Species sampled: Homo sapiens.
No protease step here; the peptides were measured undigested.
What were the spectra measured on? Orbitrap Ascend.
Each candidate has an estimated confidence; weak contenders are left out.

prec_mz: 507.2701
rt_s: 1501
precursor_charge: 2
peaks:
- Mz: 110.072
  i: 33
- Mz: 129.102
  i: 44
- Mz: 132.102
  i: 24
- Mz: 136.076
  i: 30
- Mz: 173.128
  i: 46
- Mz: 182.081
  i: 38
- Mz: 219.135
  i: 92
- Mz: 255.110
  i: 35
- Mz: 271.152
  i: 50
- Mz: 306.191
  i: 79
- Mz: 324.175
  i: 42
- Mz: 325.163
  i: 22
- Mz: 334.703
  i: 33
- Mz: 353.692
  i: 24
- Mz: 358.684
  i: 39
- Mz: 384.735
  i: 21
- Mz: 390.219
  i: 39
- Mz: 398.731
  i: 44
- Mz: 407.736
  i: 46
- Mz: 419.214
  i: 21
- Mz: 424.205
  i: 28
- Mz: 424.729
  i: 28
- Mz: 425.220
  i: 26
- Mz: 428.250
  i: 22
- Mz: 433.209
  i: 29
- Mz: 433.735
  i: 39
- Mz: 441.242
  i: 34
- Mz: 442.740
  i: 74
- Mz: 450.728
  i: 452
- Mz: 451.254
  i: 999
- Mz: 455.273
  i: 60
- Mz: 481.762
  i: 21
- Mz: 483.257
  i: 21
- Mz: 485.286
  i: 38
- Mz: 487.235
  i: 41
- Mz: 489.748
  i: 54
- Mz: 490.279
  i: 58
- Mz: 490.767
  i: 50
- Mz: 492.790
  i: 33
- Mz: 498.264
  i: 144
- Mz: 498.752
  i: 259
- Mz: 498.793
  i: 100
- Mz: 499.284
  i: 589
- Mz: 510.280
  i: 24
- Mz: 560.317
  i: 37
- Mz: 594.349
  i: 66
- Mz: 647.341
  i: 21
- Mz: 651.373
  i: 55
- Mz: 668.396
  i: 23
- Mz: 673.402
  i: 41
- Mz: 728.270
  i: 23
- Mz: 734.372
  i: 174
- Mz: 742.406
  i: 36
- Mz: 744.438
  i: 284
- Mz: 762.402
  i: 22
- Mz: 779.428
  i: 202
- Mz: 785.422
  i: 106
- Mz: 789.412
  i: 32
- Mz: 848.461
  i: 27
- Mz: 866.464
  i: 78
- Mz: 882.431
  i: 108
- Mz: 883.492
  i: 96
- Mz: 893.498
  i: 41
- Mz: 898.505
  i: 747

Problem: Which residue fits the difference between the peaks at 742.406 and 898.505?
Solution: The distance between the peaks is 156.099, which fits the residue mass of arginine (R), 156.101.

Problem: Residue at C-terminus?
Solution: L/I, that is, leucine or isoleucine.

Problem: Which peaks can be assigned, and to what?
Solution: 110.072 [imm. H]; 132.102 [y1]; 255.110 [b2-NH3]; 324.175 [b5-NH3^2]; 433.209 [b7-NH3^2]; 441.242 [y7-NH3^2]; 487.235 [y4]; 498.264 [precursor-H2O^2]; 498.752 [precursor-NH3^2]; 510.280 [b4-NH3]; 647.341 [b5-NH3]; 734.372 [b6-NH3]; 742.406 [y6]; 882.431 [b7]; 898.505 [y7]

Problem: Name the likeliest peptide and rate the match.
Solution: DRVRHSML
Probability correct: 0.98
Likely co-fragmented peptide: NRALRGQSL/2 at m/z 507.79, with 219.135 [y2]; 271.152 [b2]; 455.273 [b4]; 560.317 [y5]; 668.396 [b6]; 673.402 [y6]; 744.438 [y7]; 883.492 [b8]